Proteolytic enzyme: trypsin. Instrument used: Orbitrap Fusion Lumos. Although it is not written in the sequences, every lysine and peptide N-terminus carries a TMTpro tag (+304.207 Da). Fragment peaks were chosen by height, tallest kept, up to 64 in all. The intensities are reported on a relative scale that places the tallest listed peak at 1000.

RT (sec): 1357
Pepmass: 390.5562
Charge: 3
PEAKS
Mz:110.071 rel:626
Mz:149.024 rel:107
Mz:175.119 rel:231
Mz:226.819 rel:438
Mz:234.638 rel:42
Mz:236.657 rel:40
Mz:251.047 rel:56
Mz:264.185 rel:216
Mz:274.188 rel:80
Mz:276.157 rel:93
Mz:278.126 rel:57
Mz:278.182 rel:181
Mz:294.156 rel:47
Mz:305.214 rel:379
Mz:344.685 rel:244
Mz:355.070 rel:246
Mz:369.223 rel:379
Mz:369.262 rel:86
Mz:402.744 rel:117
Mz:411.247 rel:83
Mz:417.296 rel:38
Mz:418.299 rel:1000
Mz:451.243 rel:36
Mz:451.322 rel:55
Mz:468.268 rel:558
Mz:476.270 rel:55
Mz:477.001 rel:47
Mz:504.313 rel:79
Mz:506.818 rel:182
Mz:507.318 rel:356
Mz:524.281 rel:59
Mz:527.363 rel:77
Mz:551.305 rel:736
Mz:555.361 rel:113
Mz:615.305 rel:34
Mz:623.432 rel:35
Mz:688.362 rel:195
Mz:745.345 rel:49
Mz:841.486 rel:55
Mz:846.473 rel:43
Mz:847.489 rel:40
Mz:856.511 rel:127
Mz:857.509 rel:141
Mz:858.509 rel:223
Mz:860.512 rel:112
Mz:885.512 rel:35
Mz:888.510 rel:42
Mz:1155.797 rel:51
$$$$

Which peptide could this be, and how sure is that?
LHM(ox)GHVR
Match probability: 0.99

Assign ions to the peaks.
b1 at 418.299, y5-CH4SO at 551.305, immonium H at 110.071, y4 at 468.268, whole tag at 305.214, precursor-CH4SO^3+ at 369.223, y1 at 175.119, y6-CH4SO at 688.362, b2^2+ at 278.182, b2 at 555.361, y3 at 411.247, y2 at 274.188, a2 at 527.363, GHV internal at 294.156, y4^2+ at 234.638, y4-NH3 at 451.243, y5 at 615.305

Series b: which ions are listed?
b1 and b2.